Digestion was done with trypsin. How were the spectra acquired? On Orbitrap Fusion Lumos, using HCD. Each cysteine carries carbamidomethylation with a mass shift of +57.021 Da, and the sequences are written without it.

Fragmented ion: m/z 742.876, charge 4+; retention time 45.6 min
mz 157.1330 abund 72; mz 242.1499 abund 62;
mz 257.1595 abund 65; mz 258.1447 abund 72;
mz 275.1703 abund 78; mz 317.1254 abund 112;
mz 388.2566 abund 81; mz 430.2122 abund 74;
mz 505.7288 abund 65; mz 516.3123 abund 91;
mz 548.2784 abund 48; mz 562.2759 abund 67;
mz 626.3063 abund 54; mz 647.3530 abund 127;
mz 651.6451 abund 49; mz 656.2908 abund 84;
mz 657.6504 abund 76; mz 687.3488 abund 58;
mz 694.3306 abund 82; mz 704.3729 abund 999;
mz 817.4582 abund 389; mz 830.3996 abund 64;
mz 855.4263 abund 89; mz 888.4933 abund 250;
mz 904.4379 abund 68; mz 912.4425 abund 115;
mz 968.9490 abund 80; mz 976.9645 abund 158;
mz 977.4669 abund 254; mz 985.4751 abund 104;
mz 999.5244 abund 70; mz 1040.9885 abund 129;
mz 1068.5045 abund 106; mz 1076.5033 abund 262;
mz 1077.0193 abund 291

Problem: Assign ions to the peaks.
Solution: 275.17 y2, 388.26 y3, 516.31 y4, 647.35 y5, 704.37 y6, 817.46 y7, 888.49 y8, 505.73 b8 2+, 562.28 b9 2+, 626.31 b10 2+, 912.44 b15 2+, 976.96 b16 2+, 651.65 b16 3+, 1040.99 b17 2+, 694.33 b17 3+, 1076.50 b18 2+, 257.16 y2-H2O, 258.14 y2-NH3, 687.35 y6-NH3, 999.52 y9-NH3, 242.15 internal LQ, 317.13 internal GMQ, 430.21 internal LGMQ, 977.47 b16 2+ isotope

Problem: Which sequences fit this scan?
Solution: KKEFEM(+15.99)SNLQSKIEDEQALGMQLQK (confidence 99%)

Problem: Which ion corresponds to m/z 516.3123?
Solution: For m/z 516.3123, the assignment is y4: the last 4 residues (QLQK), charge 1+.

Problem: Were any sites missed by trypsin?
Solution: 3, C-terminal to K1, K2 and K12.